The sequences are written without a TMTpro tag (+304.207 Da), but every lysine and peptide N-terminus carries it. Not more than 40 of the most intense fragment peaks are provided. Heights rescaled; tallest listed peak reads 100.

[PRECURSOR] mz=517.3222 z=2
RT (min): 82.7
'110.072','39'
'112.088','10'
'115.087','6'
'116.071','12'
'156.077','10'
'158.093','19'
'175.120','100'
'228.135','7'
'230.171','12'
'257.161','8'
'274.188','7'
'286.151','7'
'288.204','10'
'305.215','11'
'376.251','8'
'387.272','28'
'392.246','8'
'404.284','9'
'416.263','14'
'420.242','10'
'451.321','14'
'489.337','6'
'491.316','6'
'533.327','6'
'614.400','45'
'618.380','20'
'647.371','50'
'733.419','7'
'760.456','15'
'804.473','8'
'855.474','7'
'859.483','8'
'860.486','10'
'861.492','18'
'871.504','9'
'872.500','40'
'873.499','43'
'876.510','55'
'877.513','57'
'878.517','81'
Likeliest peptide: AAAELVR
Estimated confidence: 60%
Close rivals: ALEAAVR (15%); something else (25%)
More than one peptide fits the precursor and some of the fragments.
Precursor neutral mass: 1032.630 Da
Identified fragments, taking the likeliest candidate:
112.088,Imm-R-NH3
158.093,y(1)-NH3+
175.120,y(1)+
257.161,y(2)-NH3+
274.188,y(2)+
305.215,whole tag
376.251,b(1)+
387.272,y(3)+
647.371,b(4)+
760.456,b(5)+

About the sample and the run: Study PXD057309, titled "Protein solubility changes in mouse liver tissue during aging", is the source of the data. Organism(s): Mus musculus. Conditions of this sample: run type: fraction series; material: liver; fraction: 31. Protease used: trypsin. The mass spectrometer used was Orbitrap Exploris 480, with HCD as the fragmentation method.